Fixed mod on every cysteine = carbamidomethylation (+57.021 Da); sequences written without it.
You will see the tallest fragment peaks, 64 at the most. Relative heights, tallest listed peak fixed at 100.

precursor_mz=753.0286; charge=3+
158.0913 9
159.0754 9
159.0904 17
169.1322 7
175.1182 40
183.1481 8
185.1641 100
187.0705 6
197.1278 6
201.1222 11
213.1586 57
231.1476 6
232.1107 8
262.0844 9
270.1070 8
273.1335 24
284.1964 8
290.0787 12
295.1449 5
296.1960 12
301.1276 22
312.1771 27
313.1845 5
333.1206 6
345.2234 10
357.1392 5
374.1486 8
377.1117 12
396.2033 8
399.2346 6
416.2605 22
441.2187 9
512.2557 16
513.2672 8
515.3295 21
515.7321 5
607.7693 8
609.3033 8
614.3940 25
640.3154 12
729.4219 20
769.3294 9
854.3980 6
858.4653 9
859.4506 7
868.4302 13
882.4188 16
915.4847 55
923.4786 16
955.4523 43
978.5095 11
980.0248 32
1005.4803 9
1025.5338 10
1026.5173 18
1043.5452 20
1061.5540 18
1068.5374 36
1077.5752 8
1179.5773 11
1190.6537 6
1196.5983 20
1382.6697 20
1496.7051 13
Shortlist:
1. KFFGECLM(ox)NAQGEDVVAGIR, probability 0.99
Modifications: oxidation on M8
Chemical formula: C97H153N27O31S2
Calculated monoisotopic mass: 2256.0667 Da
Error: -1.2 ppm
Intensity explained: 31%
Protein match: Pyruvate, phosphate dikinase (ppdK, A0A0K2GF53)
Position in protein: 271-290
Species: Nitrospira moscoviensis
Observed mass: 2256.064 Da
Ion assignments: y(1)-NH3 at 158.0913 | y(1) at 175.1182 | int. M(ox)NA at 333.1206 | y(3) at 345.2234 | y(4)-NH3 at 399.2346 | y(4) at 416.2605 | y(10)-H2O++ at 513.2672 | y(5) at 515.3295 | b(10)++ at 607.7693 | b(5) at 609.3033 | y(6) at 614.3940 | y(7) at 729.4219 | b(6) at 769.3294 | y(8) at 858.4653 | b(7) at 882.4188 | y(9) at 915.4847 | y(10)-H2O at 1025.5338 | y(10)-NH3 at 1026.5173 | y(10) at 1043.5452
Likely interfering peptide: LVASECVNWQLSDLQAEHR (3+, m/z 752.36): b(2) at 213.1586 | b(3) at 284.1964 | y(2) at 312.1771 | y(3) at 441.2187 | y(4) at 512.2557 | y(5) at 640.3154 | y(7) at 868.4302 | y(8) at 955.4523 | y(9) at 1068.5374 | y(10) at 1196.5983 | y(11) at 1382.6697

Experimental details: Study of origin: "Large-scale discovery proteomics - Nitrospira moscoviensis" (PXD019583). Sample: Nitrospira moscoviensis. Sample conditions: run type: fraction series; strain: M-1; genome: NZ_CP011801.1; material: cells; medium: NOB mineral salts medium with nitrite; setting: membrane bioreactor, steady state; extract: soluble protein fraction, high pH reversed-phase fractionated; fraction: high pH fraction 6. The sample was digested using trypsin. Instrument of acquisition: Q Exactive.